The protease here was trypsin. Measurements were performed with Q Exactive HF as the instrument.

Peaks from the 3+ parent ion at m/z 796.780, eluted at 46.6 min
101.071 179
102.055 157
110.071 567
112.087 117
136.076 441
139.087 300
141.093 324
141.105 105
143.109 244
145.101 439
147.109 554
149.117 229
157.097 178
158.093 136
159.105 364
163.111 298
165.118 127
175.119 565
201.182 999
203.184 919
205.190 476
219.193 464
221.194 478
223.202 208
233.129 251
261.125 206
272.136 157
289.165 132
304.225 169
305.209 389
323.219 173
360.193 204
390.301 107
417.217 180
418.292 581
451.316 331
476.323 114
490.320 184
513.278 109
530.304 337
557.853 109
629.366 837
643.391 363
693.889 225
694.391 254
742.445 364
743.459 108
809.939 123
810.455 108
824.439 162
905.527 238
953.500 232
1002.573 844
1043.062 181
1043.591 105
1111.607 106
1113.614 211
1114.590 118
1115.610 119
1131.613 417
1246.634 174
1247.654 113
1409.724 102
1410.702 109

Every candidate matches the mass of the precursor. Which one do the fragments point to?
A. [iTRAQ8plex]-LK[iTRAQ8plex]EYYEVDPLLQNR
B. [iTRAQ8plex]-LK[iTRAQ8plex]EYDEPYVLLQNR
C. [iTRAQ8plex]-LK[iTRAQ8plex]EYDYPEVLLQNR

Chosen: B ([iTRAQ8plex]-LK[iTRAQ8plex]EYDEPYVLLQNR). The b and y ion matches total 9 for A, 15 for B and 12 for C.

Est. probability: 0.99
What each peak is: 175.119 is y1; 289.165 is y2; 417.217 is y3; 530.304 is y4; 643.391 is y5; 742.445 is y6; 905.527 is y7; 1002.573 is y8; 1131.613 is y9; 1246.634 is y10; 1409.724 is y11; 418.292 is b1; 490.320 is b3^2; 629.366 is b5^2; 693.889 is b6^2; 158.093 is y1-NH3; 272.136 is y2-NH3; 513.278 is y4-NH3; 1113.614 is y9-H2O; 1114.590 is y9-NH3; 390.301 is a1; 360.193 is int PYV; 101.071 is imm(Q); 102.055 is imm(E); 112.087 is imm(R-NH3); 136.076 is imm(Y); 305.209 is intact tag; 694.391 is b6^2 13C